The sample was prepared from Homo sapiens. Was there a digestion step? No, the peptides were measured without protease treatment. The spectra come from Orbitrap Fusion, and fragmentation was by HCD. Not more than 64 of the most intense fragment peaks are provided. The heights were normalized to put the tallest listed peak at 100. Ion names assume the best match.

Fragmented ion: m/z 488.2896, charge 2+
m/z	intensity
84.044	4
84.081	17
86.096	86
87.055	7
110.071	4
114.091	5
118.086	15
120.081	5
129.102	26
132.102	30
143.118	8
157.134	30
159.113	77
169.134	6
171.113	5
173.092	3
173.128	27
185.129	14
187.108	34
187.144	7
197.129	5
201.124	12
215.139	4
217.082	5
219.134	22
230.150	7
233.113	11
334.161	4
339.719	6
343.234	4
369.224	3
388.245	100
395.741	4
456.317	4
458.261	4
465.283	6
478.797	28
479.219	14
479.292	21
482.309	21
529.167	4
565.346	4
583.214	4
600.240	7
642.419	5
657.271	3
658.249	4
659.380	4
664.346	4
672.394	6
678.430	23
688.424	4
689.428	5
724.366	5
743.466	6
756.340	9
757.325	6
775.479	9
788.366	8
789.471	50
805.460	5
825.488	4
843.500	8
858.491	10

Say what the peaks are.
118.086 y1 +V; 233.113 y2 +D; 334.161 y3 +T; 688.424 y6 +KLL; 789.471 y7 +T; 187.108 b2 +SV; 642.419 b6; 743.466 b7 +T; 858.491 b8 +D; 159.113 a2; 343.234 internal TKL; 456.317 internal TKLL; 84.081 imm K-NH3; 86.096 imm L/I

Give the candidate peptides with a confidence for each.
SVTKLLTDV
Est. probability: 0.99
Alternatives: none found

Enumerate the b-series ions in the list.
b2, b6, b7 and b8.

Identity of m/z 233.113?
Ion: y2. m/z: 233.113. Corresponds to the last 2 residues (DV), charge 1+.

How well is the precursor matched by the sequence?
The computed m/z is 488.2897; the error is therefore -0.2 ppm.

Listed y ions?
y1, y2, y3, y6 and y7.